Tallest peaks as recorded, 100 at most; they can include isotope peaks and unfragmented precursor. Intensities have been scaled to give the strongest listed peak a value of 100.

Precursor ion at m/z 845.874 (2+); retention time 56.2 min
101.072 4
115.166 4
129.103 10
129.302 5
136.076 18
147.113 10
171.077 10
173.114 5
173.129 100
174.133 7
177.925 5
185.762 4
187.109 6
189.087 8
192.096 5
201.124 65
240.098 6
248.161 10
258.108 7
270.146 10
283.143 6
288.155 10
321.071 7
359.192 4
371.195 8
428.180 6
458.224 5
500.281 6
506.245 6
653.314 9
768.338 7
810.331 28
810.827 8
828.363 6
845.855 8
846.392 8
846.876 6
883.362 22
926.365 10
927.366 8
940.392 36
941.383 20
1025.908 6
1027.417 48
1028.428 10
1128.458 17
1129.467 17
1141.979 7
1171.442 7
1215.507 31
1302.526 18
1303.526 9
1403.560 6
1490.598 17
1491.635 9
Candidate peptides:
- TVSTSSTSGN(+0.98)DFEETK: 99%
Modifications: deamidation on N10 | Formula: C68H107N17O33 | Matched intensity: 70% | Cleavages seen: 13 of 15 | Protein: Protein Shroom3 (SHROOM3, Q8TF72) | Organism: Homo sapiens | Measured neutral mass: 1689.733 Da
Matched peaks:
173.13 → a2
201.12 → b2
1027.42 → y9
940.39 → y8
1215.51 → y11
883.36 → y7
1302.53 → y12
1128.46 → y10
1490.60 → y14
1129.47 → y10 isotope
270.15 → b3-H2O
1028.43 → y9 isotope
171.08 → int. ST-H2O
129.10 → y1-H2O
248.16 → y2
147.11 → y1
288.16 → b3
653.31 → y5
1303.53 → y12 isotope
371.20 → b4-H2O
189.09 → int. ST
768.34 → y6
174.13 → a2 isotope
1403.56 → y13
187.11 → int. VS
506.25 → y4
458.22 → b5-H2O
359.19 → y3-H2O

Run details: The sample was obtained from Homo sapiens. Sample details: material: colorectal tissue, microdissected cells (FFPE); clinical group: adenoma. Digested with trypsin. The spectra were recorded with HCD fragmentation.